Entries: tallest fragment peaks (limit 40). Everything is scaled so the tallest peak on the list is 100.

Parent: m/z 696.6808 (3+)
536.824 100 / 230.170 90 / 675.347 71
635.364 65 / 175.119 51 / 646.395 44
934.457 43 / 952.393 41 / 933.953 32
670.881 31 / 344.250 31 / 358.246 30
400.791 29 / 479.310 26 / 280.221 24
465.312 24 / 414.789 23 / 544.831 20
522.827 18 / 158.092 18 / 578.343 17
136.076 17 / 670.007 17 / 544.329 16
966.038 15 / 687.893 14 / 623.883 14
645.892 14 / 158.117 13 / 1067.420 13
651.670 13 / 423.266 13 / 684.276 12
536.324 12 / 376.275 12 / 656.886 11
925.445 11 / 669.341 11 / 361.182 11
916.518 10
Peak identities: y1 175.119; y3 361.182; y5 684.276; b2(2+) 358.246; b3(2+) 414.789; b4(2+) 479.310; b5(2+) 536.824; y1-NH3 158.092; y8-CH4SO 952.393; y9-CH4SO 1067.420; prec-CH4SO(3+) 675.347; imm Y 136.076; intact tag 230.170
Plausible peptides: {"[TMT6plex]-K[TMT6plex]QLEDM[Oxidation]NAYC[Carbamidomethyl]GER": 0.99}
Mods: a TMT 6/10/11-plex tag on the N-terminus, a TMT 6/10/11-plex tag on K1, oxidation on M6 and carbamidomethylation on C10; Calculated mass: 2087.0182 Da; Precursor error: +1.2 ppm; Intensity explained: 47%; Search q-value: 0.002; Protein match: Myosin-binding protein C, slow-type (Mybpc1, A0A571BEN1); Position in protein: 333-345; Specificity: one end was not made by the enzyme

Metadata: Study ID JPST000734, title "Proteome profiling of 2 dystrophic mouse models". The material is from Mus musculus. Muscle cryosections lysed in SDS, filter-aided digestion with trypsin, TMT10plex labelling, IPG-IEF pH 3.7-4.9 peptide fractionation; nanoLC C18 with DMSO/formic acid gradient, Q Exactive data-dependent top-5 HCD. The sample: strain: C57BL/6 background; material: tibialis anterior muscle; health: mixed: healthy and Duchenne muscular dystrophy models; multiplexed genotypes: wild type, mdx, mdx52 (3 mice each); fraction: IEF fraction 63. The digest was prepared with trypsin. Fragment spectra were generated by HCD and measured on Q Exactive.